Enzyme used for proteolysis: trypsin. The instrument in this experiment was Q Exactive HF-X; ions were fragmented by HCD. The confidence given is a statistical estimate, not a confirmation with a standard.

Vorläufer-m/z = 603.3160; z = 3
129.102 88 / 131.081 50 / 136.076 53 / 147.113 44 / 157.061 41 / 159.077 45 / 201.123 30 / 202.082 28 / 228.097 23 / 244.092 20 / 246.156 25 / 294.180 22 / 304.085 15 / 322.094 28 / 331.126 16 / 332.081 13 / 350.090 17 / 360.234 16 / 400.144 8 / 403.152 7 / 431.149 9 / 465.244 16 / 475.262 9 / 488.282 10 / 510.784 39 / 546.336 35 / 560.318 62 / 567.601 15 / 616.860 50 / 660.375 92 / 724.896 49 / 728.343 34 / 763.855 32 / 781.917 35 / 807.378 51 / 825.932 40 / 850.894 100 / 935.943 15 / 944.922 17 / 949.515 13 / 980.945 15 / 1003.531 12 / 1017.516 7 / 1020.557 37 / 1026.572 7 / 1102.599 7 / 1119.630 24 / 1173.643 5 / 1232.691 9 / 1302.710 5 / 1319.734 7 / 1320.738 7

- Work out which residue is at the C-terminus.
  Lysine, written K.

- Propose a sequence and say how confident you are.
  ASSNESLVANRLTGNFK - almost certain, 99%

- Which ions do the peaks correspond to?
  y1-H2O 129.102, a2 131.081, y1 147.113, b2 159.077, int SL 201.123, int SN 202.082, b3-H2O 228.097, int NE 244.092, y2 294.180, int SNE 331.126, y4 465.244, y8^2 475.262, y9^2 510.784, y10^2 560.318, y11^2 616.860, y12^2 660.375, y13^2 724.896, y14^2 781.917, y8 949.515, y9-NH3 1003.531, y9 1020.557, y10-NH3 1102.599, y10 1119.630, y11 1232.691, y12-NH3 1302.710, y12 1319.734, y12+i 1320.738

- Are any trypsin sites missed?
  1 altogether: after R11.

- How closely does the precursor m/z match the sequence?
  The calculated m/z comes out at 603.3148, for an error of +2.1 ppm.

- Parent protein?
  Lamina-associated polypeptide 2, isoforms beta/delta/epsilon/gamma (Tmpo, Q61029), residues 286 to 302.

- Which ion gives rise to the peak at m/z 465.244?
  m/z 465.244 = y4; the last 4 residues (GNFK), charge 1+.